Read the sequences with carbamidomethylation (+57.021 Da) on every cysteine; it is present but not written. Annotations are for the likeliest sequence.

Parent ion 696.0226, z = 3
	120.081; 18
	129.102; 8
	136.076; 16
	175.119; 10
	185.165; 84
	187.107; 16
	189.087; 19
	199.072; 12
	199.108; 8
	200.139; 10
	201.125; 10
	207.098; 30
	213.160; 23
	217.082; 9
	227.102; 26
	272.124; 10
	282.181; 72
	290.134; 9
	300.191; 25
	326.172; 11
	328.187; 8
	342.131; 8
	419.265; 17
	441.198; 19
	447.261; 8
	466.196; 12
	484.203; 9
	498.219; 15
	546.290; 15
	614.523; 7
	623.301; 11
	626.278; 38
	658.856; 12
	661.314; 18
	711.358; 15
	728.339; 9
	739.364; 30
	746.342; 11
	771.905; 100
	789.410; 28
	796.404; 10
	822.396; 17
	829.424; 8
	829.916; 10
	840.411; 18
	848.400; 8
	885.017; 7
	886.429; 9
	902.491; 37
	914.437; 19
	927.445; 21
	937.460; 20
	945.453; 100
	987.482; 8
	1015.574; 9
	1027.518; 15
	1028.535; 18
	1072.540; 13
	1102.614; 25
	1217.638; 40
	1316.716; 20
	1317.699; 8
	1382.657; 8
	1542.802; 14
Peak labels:
175.119: y1 +R
546.290: y4 +EIE
661.314: y5 +D
789.410: y6 +K
902.491: y7 +I
1015.574: y8 +I
1102.614: y9 +S
1217.638: y10 +D
1316.716: y11 +V
658.856: y11^2
1542.802: y13 +PE
771.905: y13^2
829.424: y14^2 +D
937.460: y16^2 +DT
213.160: b2 +LV
328.187: b3 +D
623.301: b6-H2O
185.165: a2
300.191: a3
326.172: internal PEV
342.131: internal DPE
441.198: internal DPEV
ID: LVDTDPEVDSIIKDEIER [99%]
Calculated mass: 2085.0477 Da | Precursor error: -0.8 ppm | Protein: Serine hydroxymethyltransferase, cytosolic (SHM2, P37291) | Precursor neutral mass: 2085.046 Da | Cleavage: one end was not made by the enzyme

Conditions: Organism of origin: Saccharomyces cerevisiae. Sample conditions: material: affinity-purified protein complexes from cell lysate; medium: YPD rich medium; time: grown to OD600 1.0; extract: anti-FLAG or IgG bead affinity purification, on-bead trypsin digest. Protease used: trypsin. Spectra were acquired by HCD fragmentation; the instrument was Q Exactive HF.